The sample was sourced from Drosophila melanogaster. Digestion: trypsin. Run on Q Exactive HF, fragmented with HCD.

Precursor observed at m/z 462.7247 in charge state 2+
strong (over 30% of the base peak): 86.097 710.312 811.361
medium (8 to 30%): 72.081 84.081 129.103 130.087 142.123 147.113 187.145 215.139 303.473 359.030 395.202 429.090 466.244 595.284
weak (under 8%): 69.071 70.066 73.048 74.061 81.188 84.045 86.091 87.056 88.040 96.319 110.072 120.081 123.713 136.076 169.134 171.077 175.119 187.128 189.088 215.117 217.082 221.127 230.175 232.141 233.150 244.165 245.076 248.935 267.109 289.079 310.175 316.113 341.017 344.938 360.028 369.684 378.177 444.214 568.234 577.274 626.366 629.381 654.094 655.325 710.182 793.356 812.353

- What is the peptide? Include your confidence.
  ITDEAYGR
Match confidence: 99%

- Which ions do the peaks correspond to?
  imm. L/I (86.097), y6 (710.312), y7 (811.361), a2 (187.145), y5 (595.284), y4 (466.244), b2 (215.139), y3 (395.202), y1 (175.119), internal TD (217.082), imm. Y (136.076), imm. T (74.061), y2 (232.141), imm. D (88.040), y5-H2O (577.274), y7-H2O (793.356), imm. E-H2O (84.045), internal DE (245.076), internal DEA (316.113), y2-NH3 (215.117), y3-NH3 (378.177), internal TD-CO (189.088)

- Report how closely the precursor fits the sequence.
  Compared with the calculated m/z (462.7247), the error amounts to 0.0 ppm.

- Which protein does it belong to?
  Coatomer subunit delta (deltaCOP, Q9W555), residues 325 to 332 (shared; other genes: 1).